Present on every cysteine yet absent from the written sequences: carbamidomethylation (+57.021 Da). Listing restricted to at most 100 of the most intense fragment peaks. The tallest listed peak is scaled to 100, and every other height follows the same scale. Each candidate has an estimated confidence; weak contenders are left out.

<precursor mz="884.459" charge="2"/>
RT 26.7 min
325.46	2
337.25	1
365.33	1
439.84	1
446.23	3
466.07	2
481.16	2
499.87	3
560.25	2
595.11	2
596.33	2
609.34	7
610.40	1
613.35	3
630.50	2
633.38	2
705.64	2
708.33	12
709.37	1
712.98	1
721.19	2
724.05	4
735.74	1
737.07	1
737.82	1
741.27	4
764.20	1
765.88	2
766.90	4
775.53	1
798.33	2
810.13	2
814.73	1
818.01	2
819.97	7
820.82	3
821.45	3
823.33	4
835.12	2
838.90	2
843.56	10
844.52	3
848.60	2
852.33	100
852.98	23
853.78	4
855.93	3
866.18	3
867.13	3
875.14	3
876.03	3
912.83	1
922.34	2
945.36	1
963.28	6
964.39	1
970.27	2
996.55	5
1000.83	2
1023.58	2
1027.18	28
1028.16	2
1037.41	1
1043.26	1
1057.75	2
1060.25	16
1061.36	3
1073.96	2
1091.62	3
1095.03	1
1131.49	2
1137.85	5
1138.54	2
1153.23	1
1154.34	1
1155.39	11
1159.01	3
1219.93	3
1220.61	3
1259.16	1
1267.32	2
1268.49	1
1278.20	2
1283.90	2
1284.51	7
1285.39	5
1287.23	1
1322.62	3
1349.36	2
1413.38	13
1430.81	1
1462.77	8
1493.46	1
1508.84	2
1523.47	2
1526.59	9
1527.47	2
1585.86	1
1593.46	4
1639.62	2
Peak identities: y4+ 446.23 | b4-H2O+ 466.07 | b5-H2O+ 595.11 | y5+ 609.34 | y5+ isotope 610.40 | b5+ 613.35 | y6+ 708.33 | y6+ isotope 709.37 | b6+ 741.27 | b7+ 798.33 | y7+ 823.33 | y9+ 1027.18 | y9+ isotope 1028.16 | b9+ 1060.25 | b9+ isotope 1061.36 | y10+ 1155.39 | y11+ 1284.51 | y11+ isotope 1285.39 | b11+ 1322.62 | y12+ 1413.38 | y13+ 1526.59 | y13+ isotope 1527.47 | b14+ 1593.46 | y14+ 1639.62
First choice: KILEEQGM[+15.9949]DVYSLAR
Estimated confidence: near certain, 99%
Mods: oxidation on M8; Matched intensity: 33%; Backbone bonds with an ion: 12 of 14; Taxon: Trichococcus patagoniensis; Observed mass: 1766.903 Da; Order not shown by the fragments: S12-A14

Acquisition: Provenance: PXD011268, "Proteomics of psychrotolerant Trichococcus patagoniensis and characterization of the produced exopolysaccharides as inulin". Sample organism: Trichococcus patagoniensis. Proteins were cut into peptides with trypsin. MS2 spectra: CID, acquired on LTQ Orbitrap. Fragments were measured at unit resolution, so match them within 0.5 m/z.